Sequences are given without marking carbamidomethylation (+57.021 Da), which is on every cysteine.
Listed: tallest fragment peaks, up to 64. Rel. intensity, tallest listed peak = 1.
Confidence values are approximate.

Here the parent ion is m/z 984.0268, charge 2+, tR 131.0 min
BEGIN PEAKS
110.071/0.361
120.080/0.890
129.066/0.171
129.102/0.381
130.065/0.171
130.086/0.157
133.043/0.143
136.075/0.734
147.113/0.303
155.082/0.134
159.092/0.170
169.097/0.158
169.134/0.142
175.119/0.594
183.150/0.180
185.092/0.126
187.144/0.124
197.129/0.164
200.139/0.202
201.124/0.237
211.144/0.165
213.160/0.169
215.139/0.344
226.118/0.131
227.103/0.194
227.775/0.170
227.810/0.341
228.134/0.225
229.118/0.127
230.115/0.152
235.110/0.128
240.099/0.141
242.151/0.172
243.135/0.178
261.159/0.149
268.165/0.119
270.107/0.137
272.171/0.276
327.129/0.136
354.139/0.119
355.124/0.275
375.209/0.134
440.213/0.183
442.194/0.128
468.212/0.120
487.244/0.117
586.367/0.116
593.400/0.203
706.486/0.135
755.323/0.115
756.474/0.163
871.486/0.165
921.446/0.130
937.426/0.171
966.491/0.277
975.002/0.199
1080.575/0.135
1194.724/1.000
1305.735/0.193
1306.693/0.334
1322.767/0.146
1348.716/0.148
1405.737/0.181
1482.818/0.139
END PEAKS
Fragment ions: 133.043 [immonium C(cam)], 175.119 [y1], 240.099 [b2-NH3], 354.139 [b3-H2O], 355.124 [b3-NH3], 468.212 [b4-NH3], 586.367 [y5], 755.323 [b6-H2O], 756.474 [y7], 871.486 [y8], 975.002 [parent-H2O++], 1194.724 [y11], 1305.735 [y12-NH3], 1322.767 [y12], 1482.818 [y13]
Sequences that fit:
1. QQDLCQPLLDAVLANIR	90%
Mods: only the fixed ones
Elemental formula: C84H143N25O27S
Precursor mass error: +4.3 ppm
Share of listed intensity explained: 26%
Cleavages seen: 7 of 16
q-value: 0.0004
Protein: Mediator of RNA polymerase II transcription subunit 15 (Med15, Q924H2)
Residues: 615-631
Taxon: Mus musculus
Precursor neutral mass: 1966.039 Da
Order not shown by the fragments: Q1-L4, P7-L9, A11-V12, L13-I16

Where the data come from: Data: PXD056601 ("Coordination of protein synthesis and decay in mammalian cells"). Organism of origin: Mus musculus. Digestion of the proteins employed trypsin. Spectra were acquired by HCD fragmentation; the instrument was Orbitrap Exploris 480.